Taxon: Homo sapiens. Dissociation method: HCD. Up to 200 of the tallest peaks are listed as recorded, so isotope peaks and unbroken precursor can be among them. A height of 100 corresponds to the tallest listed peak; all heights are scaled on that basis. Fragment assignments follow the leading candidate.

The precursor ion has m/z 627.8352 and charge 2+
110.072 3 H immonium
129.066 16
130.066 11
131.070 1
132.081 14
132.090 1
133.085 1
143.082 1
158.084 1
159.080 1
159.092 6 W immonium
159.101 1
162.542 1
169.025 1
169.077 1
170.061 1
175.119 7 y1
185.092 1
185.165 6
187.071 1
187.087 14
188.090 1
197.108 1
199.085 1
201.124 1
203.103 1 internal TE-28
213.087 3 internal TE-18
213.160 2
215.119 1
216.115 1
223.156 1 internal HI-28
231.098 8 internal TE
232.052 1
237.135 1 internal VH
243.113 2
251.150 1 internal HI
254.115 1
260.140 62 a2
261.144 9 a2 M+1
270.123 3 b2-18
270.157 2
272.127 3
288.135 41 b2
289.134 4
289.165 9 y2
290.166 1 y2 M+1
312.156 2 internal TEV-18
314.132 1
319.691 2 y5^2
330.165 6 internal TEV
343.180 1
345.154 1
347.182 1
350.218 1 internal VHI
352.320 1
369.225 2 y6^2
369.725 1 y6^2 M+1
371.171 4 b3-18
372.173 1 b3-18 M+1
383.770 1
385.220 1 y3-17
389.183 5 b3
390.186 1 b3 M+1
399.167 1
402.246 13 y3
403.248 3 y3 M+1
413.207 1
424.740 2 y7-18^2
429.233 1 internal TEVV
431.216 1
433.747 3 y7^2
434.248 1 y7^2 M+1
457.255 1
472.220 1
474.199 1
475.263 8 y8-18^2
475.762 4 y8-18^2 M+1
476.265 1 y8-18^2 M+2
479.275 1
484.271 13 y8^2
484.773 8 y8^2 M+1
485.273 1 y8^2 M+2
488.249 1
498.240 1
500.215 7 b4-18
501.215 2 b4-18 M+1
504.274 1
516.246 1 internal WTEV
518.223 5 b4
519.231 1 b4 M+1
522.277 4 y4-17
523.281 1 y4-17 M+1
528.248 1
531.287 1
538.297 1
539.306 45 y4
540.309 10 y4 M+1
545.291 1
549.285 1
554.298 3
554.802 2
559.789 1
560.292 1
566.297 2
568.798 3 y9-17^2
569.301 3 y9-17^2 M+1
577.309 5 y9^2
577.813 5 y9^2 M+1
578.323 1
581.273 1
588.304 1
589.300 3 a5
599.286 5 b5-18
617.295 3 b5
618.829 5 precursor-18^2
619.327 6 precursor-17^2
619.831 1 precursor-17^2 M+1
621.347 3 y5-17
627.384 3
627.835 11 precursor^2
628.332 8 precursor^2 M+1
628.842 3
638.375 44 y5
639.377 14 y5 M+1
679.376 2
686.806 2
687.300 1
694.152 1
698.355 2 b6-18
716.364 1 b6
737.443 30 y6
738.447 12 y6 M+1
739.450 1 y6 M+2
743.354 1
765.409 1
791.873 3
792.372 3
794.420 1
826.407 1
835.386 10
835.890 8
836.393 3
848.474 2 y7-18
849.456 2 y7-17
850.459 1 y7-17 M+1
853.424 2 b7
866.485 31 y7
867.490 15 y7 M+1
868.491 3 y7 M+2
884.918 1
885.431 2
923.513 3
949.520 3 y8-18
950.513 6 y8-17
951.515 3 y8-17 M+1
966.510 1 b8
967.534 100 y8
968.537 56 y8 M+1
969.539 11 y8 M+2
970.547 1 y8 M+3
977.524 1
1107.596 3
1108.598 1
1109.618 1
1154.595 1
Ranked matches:
  TWTEVVHINR	0.99
Mods: none
From protein: Dual specificity calcium/calmodulin-dependent 3',5'-cyclic nucleotide phosphodiesterase 1C (PDE1C, Q14123)
Position in protein: 509-518
Protein's organism: Homo sapiens
Residues the ladder does not order: none